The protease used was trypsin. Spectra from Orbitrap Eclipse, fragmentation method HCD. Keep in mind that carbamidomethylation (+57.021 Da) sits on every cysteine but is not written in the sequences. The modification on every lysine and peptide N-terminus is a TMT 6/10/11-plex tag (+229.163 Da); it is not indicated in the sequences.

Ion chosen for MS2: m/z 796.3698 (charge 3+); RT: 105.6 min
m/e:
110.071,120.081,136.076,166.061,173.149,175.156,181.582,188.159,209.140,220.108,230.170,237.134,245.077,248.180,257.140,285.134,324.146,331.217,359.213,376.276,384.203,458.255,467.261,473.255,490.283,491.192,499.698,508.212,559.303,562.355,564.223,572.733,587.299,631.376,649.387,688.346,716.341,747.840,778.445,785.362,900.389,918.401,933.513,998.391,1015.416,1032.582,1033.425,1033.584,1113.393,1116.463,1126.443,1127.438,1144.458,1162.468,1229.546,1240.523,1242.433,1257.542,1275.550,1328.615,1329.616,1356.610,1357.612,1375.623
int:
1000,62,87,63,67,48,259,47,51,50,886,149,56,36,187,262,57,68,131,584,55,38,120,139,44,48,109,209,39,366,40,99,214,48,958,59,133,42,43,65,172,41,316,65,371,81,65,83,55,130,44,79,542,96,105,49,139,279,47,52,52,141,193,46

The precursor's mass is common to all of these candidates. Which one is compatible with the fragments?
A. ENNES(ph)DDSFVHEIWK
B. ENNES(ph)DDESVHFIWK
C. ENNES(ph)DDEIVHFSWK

Choose C, ENNES(ph)DDEIVHFSWK. The matched b and y ions number 7 for A, 8 for B and 12 for C.

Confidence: 99%
Identified fragments:
110.071,imm H
120.081,imm F
209.140,internal VH-CO
230.170,whole tag
237.134,internal VH
245.077,internal DE
257.140,internal HF-CO
285.134,internal HF
331.217,a1
359.213,b1
376.276,y1
384.203,internal VHF
458.255,y5-H2O++
467.261,y5++
473.255,b2
559.303,a3
562.355,y2
587.299,b3
631.376,y3-H2O
649.387,y3
688.346,a4
716.341,b4
778.445,y4-H2O
785.362,b5-H3PO4
900.389,b6-H3PO4
933.513,y5
1015.416,b7-H3PO4
1032.582,y6
1033.584,y6 iso1
1113.393,b7
1144.458,b8-H3PO4
1242.433,b8
1257.542,b9-H3PO4
1356.610,b10-H3PO4
1357.612,b10-H3PO4 iso1